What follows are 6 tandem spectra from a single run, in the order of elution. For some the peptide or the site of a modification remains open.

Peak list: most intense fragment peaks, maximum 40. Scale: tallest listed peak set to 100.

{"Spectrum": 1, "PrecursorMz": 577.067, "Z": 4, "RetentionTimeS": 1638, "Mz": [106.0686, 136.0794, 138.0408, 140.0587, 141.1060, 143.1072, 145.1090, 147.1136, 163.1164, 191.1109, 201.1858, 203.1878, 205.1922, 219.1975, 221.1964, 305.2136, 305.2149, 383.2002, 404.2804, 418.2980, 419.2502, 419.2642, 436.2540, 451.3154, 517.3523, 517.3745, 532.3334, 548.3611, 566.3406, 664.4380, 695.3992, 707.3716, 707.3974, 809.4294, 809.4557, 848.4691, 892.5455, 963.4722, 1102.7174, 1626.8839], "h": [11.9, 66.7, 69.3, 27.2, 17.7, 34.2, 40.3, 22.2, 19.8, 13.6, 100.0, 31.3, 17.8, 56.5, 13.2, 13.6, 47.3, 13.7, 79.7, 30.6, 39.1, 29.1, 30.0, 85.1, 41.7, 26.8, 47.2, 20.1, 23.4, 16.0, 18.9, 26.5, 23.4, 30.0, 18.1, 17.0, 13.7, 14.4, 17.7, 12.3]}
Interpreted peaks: none made
Best hit: unidentified

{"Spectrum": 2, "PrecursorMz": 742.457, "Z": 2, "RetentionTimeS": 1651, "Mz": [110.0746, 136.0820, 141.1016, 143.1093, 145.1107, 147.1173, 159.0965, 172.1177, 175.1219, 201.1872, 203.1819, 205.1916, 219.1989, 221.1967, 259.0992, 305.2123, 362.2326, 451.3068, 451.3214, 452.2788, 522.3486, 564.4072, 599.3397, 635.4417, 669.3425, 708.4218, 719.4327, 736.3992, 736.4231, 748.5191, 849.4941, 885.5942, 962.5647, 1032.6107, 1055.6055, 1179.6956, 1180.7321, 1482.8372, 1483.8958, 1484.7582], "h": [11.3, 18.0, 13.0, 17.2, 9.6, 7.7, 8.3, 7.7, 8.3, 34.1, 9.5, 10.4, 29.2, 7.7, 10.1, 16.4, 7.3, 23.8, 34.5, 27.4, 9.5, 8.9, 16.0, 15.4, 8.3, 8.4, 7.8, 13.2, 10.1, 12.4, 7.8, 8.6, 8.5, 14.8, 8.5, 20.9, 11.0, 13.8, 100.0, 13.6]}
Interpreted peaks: {"y1": 451.3214, "y2": 522.3486, "y3": 635.4417, "y4": 748.5191, "y5": 885.5942, "b1": 452.2788, "b2": 599.3397, "b3": 736.3992, "b4": 849.4941, "b5": 962.5647, "a3": 708.4218, "tag ion": 305.2123}
Best hit: (+304.21)-FFHILAK(+304.21)
Certainty: fairly confident
Modified residues: an iTRAQ 8-plex tag on the N-terminus and an iTRAQ 8-plex tag on K7; Formula: C59[13C]14H114N16[15N]2O14; Calculated monoisotopic mass: 1482.9172 Da

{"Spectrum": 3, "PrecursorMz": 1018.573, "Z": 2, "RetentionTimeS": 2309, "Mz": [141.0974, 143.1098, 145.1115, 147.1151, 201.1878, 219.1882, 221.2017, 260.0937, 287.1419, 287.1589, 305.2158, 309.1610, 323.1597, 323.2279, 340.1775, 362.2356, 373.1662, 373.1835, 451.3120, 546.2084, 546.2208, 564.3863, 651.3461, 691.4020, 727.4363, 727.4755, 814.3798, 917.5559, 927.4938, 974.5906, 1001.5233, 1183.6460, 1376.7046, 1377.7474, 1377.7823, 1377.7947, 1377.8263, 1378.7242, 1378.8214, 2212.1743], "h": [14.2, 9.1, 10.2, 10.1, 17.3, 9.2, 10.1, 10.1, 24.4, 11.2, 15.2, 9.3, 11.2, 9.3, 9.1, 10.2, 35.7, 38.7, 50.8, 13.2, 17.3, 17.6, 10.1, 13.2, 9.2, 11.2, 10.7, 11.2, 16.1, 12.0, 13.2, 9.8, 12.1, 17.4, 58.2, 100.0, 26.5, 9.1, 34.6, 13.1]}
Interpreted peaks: {"y1": 451.3120, "y3": 727.4755, "y9": 1377.7947, "b2": 287.1419, "b5": 546.2208, "int PPNQTI": 651.3461}
Best hit: (+42.01)-MLSGDIPPNQTIYIK(+304.21)
Certainty: tentative

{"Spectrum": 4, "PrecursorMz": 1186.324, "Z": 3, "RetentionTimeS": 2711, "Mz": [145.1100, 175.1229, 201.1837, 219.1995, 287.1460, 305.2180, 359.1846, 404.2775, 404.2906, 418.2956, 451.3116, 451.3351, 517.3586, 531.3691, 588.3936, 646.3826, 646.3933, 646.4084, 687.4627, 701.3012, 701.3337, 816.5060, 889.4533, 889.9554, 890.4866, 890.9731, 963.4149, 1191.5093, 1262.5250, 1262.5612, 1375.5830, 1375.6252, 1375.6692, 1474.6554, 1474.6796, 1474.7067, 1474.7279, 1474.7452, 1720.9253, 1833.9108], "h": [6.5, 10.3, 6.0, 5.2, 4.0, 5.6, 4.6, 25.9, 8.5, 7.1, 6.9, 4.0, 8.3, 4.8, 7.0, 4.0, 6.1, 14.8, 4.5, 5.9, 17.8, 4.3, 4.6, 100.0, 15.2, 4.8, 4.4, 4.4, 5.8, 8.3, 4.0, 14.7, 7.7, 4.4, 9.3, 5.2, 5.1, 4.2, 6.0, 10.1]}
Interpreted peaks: none made
Best hit: no peptide assigned

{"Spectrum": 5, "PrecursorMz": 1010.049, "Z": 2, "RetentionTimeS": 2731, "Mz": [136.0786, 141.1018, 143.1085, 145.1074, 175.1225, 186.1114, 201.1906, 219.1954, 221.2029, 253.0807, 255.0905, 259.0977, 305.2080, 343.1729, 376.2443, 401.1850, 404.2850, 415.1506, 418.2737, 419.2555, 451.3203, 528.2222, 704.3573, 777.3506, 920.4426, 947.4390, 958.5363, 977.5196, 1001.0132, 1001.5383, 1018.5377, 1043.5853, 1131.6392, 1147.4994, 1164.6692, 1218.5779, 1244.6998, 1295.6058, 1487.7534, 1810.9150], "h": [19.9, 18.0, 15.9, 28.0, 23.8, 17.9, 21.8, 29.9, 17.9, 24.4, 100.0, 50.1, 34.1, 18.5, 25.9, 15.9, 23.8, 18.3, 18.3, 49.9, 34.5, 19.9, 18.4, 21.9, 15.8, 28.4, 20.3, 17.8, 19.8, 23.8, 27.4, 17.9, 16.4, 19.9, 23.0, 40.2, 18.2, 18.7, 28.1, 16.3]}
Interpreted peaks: {"y13": 1487.7534, "b1": 419.2555, "b6": 977.5196, "parent-NH3++": 1001.5383}
Best hit: (+304.21)-NLTTQDLEQLAAELR
Certainty: tentative

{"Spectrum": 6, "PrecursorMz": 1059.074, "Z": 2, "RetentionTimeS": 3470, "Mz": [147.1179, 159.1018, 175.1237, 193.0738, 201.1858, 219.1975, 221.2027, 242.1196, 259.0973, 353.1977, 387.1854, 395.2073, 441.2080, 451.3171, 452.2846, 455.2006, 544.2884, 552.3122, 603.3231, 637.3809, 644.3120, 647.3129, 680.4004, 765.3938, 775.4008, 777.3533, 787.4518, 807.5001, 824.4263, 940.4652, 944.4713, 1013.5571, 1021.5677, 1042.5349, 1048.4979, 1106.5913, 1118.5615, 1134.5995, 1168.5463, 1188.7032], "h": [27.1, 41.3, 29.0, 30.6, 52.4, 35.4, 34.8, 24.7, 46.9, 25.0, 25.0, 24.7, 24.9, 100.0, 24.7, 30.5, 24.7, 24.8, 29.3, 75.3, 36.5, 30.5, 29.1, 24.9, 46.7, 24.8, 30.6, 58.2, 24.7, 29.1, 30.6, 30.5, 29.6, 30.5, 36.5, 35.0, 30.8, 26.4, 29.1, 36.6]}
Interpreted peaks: none made
Best hit: no confident match

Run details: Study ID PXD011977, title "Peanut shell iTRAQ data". Sample origin: Arachis hypogaea. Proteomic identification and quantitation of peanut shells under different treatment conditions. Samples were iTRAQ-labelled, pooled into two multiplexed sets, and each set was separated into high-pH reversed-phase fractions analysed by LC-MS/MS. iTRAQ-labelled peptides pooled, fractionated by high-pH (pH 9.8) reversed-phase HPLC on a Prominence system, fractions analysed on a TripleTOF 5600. Sample details: run type: fraction series; material: shell; extract: high-pH reversed-phase peptide fraction; itraq channels: mixed treatment conditions. Enzyme used for proteolysis: trypsin. Recorded on TripleTOF 5600.